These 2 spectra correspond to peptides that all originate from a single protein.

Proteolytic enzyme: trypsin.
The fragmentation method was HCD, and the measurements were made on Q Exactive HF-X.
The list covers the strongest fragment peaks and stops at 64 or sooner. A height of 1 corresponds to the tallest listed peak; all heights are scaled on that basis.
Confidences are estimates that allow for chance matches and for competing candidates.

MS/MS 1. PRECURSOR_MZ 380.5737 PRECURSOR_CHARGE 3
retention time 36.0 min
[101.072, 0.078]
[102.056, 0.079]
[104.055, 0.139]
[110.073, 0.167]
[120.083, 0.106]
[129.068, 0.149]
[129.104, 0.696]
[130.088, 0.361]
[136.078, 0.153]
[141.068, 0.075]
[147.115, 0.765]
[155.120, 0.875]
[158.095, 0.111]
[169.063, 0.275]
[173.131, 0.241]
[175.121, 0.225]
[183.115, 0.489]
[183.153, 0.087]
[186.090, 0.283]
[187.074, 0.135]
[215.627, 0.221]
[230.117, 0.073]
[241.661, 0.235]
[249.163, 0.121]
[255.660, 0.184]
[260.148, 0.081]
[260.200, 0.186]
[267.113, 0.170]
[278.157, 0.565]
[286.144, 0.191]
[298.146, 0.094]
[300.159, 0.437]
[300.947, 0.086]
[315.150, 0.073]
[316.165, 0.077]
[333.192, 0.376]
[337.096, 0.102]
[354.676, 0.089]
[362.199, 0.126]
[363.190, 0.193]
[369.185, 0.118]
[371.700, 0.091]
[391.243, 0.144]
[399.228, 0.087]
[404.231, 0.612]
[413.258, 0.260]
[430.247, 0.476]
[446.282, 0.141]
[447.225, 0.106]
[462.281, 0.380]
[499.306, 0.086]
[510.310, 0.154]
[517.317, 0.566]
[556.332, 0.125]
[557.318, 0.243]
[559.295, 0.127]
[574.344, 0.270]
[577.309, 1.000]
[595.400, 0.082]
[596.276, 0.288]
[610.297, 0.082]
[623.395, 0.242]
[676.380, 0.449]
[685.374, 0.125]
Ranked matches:
* AKGGVPIIATGR (99%)
Annotated peaks:
- 175.121: y1
- 333.192: y3
- 404.231: y4
- 517.317: y5
- 413.258: b5
- 510.310: b6
- 255.660: b6 2+
- 623.395: b7
- 158.095: y1-NH3
- 316.165: y3-NH3
- 499.306: y5-H2O
- 183.115: b2-NH3
- 120.083: b3-H2O 2+
- 595.400: a7
- 230.117: internal ATG

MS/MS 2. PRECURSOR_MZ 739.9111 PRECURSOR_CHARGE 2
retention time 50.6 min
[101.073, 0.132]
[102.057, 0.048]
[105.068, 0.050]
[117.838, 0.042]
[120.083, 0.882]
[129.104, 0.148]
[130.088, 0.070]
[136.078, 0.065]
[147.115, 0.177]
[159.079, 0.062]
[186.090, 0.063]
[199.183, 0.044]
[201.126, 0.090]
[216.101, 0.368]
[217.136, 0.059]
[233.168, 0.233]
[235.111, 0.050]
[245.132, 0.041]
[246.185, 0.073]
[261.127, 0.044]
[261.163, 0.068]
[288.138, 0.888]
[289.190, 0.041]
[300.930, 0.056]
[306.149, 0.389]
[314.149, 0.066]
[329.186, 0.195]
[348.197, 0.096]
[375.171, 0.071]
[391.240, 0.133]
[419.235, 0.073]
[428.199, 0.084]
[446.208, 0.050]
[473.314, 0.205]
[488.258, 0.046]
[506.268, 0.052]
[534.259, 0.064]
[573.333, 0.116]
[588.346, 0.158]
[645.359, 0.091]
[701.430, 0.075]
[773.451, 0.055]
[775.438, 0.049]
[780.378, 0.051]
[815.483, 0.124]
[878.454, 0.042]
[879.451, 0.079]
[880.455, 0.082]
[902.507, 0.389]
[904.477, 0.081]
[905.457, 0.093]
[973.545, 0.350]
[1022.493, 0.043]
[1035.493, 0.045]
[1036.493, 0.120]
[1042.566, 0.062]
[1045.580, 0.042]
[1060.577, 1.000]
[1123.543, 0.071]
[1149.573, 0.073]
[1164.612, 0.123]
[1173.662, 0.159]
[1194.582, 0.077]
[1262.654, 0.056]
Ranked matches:
* ASFISASNIDGGIVK (90%)
Annotated peaks:
- 147.115: y1
- 246.185: y2
- 473.314: y5
- 588.346: y6
- 701.430: y7
- 902.507: y9
- 973.545: y10
- 1060.577: y11
- 1173.662: y12
- 159.079: b2
- 306.149: b3
- 419.235: b4
- 506.268: b5
- 129.104: y1-H2O
- 130.088: y1-NH3
- 1042.566: y11-H2O
- 288.138: b3-H2O
- 488.258: b5-H2O
- 391.240: a4
- 201.126: internal IS
- 233.168: internal FI-CO
- 235.111: internal SF
- 261.163: internal FI
- 348.197: internal SFI
- 120.083: imm F

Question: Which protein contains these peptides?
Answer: Cof-type HAD-IIB family hydrolase (RAK27_00680, A0AAW9JXT6, Carnobacterium maltaromaticum).

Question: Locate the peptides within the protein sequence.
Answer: AKGGVPIIATGR (35-46), ASFISASNIDGGIVK (236-250).

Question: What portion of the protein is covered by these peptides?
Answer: 27 of 258 amino acid residues (10%).